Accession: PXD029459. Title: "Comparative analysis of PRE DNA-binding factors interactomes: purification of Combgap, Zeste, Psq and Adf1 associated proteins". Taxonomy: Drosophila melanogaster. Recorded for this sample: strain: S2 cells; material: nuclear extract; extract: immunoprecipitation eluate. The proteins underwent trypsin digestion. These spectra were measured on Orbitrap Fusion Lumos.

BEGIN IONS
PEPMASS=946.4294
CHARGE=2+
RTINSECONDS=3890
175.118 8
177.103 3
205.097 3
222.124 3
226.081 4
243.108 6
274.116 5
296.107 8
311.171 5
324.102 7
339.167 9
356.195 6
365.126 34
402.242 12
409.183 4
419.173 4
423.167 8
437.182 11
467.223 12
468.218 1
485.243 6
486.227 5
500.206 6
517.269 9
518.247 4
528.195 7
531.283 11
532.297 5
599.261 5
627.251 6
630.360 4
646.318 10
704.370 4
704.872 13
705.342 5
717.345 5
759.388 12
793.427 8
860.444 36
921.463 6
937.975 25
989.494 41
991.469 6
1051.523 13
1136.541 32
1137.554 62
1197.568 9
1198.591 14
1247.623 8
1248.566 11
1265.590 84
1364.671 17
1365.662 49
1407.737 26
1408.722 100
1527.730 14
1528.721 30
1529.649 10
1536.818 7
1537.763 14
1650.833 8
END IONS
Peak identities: 175.118 -> y1; 531.283 -> y4; 646.318 -> y5; 759.388 -> y6; 860.444 -> y7; 989.494 -> y8; 1136.541 -> y9; 1265.590 -> y10; 1364.671 -> y11; 1527.730 -> y12; 205.097 -> b2; 365.126 -> b3; 528.195 -> b4; 627.251 -> b5; 1248.566 -> y10-NH3; 177.103 -> a2; 599.261 -> a5; 423.167 -> int C[+57.0215]YV
Rank 1: GFC[+57.0215]YVEFETLDNLER, 0.99
Mods: carbamidomethylation on C3 | Molecular formula: C84H122N20O28S | Calculated mass: 1890.8458 Da | Mass error: -0.8 ppm | Matched intensity: 38% | Bonds covered: 11 of 14 | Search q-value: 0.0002 | Measured neutral mass: 1890.844 Da | Stretches of unproven order: G1-F2, N12-E14